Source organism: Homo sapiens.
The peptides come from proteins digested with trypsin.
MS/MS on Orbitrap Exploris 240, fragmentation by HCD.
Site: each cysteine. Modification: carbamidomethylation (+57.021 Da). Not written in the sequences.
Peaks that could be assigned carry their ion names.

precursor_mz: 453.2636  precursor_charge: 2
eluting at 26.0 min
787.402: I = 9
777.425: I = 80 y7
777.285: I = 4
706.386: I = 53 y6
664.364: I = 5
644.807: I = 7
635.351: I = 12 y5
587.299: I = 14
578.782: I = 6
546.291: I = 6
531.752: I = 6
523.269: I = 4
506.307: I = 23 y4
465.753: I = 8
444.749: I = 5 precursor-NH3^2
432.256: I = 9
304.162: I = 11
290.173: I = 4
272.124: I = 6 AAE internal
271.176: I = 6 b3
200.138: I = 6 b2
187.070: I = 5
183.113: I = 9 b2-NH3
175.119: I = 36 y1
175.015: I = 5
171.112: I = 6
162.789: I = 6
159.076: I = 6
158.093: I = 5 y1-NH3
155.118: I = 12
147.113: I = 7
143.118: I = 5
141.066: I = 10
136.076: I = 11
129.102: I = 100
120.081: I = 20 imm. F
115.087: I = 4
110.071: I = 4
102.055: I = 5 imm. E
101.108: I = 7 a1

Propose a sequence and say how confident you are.
1. KAAEAFLR, probability 99%